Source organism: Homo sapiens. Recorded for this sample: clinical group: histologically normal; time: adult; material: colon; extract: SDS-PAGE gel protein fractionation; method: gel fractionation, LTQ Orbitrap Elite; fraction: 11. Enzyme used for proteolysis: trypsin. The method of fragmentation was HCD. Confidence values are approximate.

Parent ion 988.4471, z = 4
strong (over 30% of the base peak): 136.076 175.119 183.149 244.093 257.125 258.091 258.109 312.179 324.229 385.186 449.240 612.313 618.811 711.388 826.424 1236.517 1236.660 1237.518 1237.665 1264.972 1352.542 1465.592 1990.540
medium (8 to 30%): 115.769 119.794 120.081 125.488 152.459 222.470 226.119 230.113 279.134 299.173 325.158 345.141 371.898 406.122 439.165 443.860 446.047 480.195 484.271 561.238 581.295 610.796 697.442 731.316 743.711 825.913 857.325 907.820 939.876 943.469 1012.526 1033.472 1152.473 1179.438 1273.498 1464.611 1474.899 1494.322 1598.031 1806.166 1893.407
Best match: GSMYMQQQQPLLSTQDFNMAADIDPQNADVYHHR isolated at M+1
Confidence: 15%
Competing matches: GSMYMQQQQPLLSTQDFNMAADIDPQN[+0.9840]ADVYHHR (prob. 5%); GSMYMQQQQPLLSTQDFN[+0.9840]MAADIDPQNADVYHHR (prob. 5%); GSMYMQQ[+0.9840]QQPLLSTQDFNMAADIDPQNADVYHHR (prob. 5%)
Neutral mass: 3949.759 Da (M+1 peak)
Identified fragments under the best match: 120.081 = immonium F, 136.076 = immonium Y, 175.119 = y1, 258.091 = b3-H2O, 312.179 = y2, 439.165 = b4, 449.240 = y3